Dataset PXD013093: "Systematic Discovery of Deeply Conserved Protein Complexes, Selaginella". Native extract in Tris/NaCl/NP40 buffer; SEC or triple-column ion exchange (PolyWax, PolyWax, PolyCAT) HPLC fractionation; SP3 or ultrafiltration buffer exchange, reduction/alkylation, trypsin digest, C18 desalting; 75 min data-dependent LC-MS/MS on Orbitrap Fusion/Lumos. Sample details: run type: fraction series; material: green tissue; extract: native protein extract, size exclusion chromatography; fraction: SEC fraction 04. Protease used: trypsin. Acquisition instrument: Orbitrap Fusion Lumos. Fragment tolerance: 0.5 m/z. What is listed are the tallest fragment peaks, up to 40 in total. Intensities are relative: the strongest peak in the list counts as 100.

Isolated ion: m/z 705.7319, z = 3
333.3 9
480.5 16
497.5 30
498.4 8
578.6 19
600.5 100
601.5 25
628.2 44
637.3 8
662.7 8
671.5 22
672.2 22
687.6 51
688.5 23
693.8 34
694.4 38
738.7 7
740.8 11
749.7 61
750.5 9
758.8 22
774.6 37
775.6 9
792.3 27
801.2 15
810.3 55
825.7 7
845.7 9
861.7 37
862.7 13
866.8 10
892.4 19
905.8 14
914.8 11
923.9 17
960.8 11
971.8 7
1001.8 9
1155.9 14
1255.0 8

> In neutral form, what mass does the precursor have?
With 1.00728 as the proton mass, (m/z − 1.00728) × 3 = 2114.174 Da.

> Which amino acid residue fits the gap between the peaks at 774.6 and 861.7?
Gap of 87.1 observed, consistent with residue mass 87.0 for serine (S).

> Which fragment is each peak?
333.3 [y3] | 600.5 [y6] | 687.6 [y7] | 774.6 [y8] | 861.7 [y9] | 960.8 [y10] | 810.3 [y16++] | 866.8 [y17++] | 923.9 [y18++] | 497.5 [b5] | 971.8 [b9] | 1155.9 [b11] | 578.6 [b11++] | 1255.0 [b12] | 628.2 [b12++] | 758.8 [b15++] | 892.4 [b18++] | 801.2 [y16-H2O++] | 914.8 [y18-H2O++] | 480.5 [b5-NH3] | 662.7 [b13-H2O++] | 749.7 [b15-H2O++] | 671.5 [b13++ or y14-NH3++] | 498.4 [b5 13C] | 601.5 [y6 13C] | 688.5 [y7 13C] | 775.6 [y8 13C] | 862.7 [y9 13C]

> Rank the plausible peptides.
GLVNLPYTLLAVSSSPGITGR [99%]

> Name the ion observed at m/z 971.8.
The peak at m/z 971.8 comes from b9, that is, the first 9 residues (GLVNLPYTL), charge 1+.